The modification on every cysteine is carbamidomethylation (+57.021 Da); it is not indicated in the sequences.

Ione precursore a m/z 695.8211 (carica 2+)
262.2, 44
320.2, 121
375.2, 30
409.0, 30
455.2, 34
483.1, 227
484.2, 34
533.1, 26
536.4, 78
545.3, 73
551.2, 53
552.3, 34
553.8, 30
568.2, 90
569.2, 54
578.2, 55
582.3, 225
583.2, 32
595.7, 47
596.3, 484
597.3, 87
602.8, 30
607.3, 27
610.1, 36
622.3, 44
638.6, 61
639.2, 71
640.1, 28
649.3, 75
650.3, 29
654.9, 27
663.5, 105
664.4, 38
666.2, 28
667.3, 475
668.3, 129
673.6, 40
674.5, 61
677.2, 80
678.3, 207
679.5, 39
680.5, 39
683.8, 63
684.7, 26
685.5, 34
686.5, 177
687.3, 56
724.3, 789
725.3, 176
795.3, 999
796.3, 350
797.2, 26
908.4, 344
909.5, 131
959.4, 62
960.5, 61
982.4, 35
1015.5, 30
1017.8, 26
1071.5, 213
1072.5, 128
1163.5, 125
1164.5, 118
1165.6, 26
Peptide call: DGFYIAPAFM[Oxidation]DK
Conf.: 0.99
Mods: oxidation on M10
Elemental formula: C65H91N13O19S
Monoisotopic mass: 1389.6275 Da
Backbone bonds with an ion: 6 of 11
Peak identities: y2 (262.2), y3 (409.0), y6 (724.3), y7 (795.3), y8 (908.4), y9 (1071.5), y9^2 (536.4), b3 (320.2), b4 (483.1), b5 (596.3), b6 (667.3), b9 (982.4), b5-H2O (578.2), b6-H2O (649.3), a5 (568.2), a6 (639.2), b4 isotope (484.2), b5 isotope (597.3), b6-H2O isotope (650.3), b6 isotope (668.3), y6 isotope (725.3), y7 isotope (796.3), y8 isotope (909.5), y9 isotope (1072.5)

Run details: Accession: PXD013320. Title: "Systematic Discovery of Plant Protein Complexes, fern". Sample from Ceratopteris richardii. Sample details: run type: fraction series; material: frond extract; extract: native extract, size exclusion chromatography. Digestion was done with trypsin. Recorded on Orbitrap Fusion. Fragment tolerance: 0.5 m/z.